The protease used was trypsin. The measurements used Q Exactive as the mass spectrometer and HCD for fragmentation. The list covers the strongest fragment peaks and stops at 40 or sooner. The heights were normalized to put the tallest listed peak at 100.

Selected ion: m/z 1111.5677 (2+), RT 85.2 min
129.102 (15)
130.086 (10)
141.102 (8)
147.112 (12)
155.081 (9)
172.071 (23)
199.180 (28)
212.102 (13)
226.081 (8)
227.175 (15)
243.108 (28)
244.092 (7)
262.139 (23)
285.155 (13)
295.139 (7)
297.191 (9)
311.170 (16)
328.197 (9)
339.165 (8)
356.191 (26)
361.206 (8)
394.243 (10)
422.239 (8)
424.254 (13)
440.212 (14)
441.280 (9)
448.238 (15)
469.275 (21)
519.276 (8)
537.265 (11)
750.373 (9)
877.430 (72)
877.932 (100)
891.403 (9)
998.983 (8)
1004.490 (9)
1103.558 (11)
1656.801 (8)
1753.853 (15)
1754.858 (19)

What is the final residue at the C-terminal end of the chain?
It is lysine (K).

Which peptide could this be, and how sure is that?
IIGNAPPGGIDNVLNEEASVDK
Chance of being right: 0.99
Not ruled out: none

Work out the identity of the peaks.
[(129.102, "y1-H2O"), (130.086, "y1-NH3"), (147.112, "y1"), (199.180, "a2"), (212.102, "int(PGG)"), (227.175, "b2"), (243.108, "int(GNA)"), (262.139, "y2"), (285.155, "int(IGN)"), (356.191, "int(IGNA)"), (361.206, "y3"), (422.239, "int(PPGGI)"), (440.212, "int(PGGID)"), (441.280, "a5"), (448.238, "y4"), (469.275, "b5"), (519.276, "y5"), (537.265, "int(PPGGID)"), (877.430, "y17++"), (877.932, "y17++ isotope"), (891.403, "y8"), (1004.490, "y9"), (1103.558, "y10"), (1656.801, "y16"), (1753.853, "y17"), (1754.858, "y17 isotope")]

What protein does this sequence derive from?
Asparagine--tRNA ligase, cytoplasmic (P10723), residues 206 to 227 (other genes whose proteins hold it: 3).